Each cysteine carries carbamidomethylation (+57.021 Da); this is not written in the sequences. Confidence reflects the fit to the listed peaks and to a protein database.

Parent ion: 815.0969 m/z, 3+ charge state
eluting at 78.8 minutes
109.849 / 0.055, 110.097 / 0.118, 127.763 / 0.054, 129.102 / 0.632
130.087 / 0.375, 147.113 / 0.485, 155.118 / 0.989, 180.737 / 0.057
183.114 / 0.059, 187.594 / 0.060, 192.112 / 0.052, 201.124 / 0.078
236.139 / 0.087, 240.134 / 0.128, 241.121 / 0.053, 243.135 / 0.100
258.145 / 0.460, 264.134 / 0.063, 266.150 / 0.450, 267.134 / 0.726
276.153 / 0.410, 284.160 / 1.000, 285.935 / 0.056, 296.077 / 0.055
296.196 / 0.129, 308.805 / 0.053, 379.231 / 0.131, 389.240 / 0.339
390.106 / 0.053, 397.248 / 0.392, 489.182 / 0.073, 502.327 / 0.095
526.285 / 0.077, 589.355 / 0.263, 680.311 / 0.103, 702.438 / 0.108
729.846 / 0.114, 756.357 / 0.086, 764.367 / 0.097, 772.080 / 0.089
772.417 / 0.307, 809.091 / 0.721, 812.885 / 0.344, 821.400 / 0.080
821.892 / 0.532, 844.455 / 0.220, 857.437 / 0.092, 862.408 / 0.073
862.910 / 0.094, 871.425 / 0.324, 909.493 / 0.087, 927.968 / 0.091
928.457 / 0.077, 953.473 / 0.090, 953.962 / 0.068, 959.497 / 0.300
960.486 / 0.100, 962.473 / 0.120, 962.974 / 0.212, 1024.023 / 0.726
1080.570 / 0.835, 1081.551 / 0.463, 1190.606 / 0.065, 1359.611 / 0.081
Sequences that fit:
1. [Delta:H(2)C(2)]-EKIETELRDICNDVLSLLEK	0.90
Mods: an acetaldehyde adduct on the N-terminus; Share of listed intensity explained: 74%; Protein match: 14-3-3 protein zeta/delta (YWHAZ, P63104); Position in protein: 84-103; Organism: Homo sapiens
Labelled peaks:
mz,ion
284.160,b2
1080.570,y18^2+
267.134,b2-17
1024.023,y17^2+
809.091,precursor-18^3+
129.102,y1-18
821.892,b13^2+
147.113,y1
258.145,y2-18
266.150,b2-18
276.153,y2
397.248,b3
130.087,y1-17
812.885,b13-18^2+
389.240,y3
871.425,b14^2+
959.497,y16^2+
589.355,y5
844.455,y14^2+
962.974,b16-17^2+
379.231,b3-18
962.473,b16-18^2+
702.438,y6
243.135,internal-IE
764.367,b12^2+
502.327,y4
862.910,b14-17^2+
927.968,b15^2+
201.124,internal-LS
526.285,b4
862.408,b14-18^2+
1190.606,y10
183.114,internal-LS-18
390.106,internal-CND

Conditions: Derived from Homo sapiens. Experimental condition: run type: fraction series; material: kidney cortex biopsy, pooled; fraction: gel slice 18. The proteins were cleaved with trypsin. Acquisition was done on Q Exactive HF.